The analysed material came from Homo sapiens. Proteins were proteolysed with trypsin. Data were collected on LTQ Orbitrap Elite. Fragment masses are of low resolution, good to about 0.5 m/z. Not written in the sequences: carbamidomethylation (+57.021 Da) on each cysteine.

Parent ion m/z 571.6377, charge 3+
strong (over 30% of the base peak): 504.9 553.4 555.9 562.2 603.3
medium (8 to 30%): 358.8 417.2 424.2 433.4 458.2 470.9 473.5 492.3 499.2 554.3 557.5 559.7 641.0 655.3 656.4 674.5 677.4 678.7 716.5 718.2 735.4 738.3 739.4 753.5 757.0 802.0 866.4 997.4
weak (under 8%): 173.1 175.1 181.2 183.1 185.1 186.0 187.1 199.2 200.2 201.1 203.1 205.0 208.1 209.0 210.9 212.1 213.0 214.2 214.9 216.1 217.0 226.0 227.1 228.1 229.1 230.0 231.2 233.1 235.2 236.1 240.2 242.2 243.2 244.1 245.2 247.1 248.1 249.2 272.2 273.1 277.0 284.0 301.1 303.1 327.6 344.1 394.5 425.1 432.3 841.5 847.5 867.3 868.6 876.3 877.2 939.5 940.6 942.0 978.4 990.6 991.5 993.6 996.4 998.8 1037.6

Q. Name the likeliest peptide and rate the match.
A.
1) K(+4.03)DCEVVMMIGLPGAGK(+4.03) (almost certain, 99%)

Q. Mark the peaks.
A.
555.9  b9++
603.3  y7+
641.0  b11++
499.2  b8++
433.4  y5+
718.2  b13++
716.5  y8+
997.4  b8+
735.4  b6+
753.5  b14++
358.8  y8++
424.2  y9++
866.4  b7+
847.5  y9+
867.3  b7+ isotope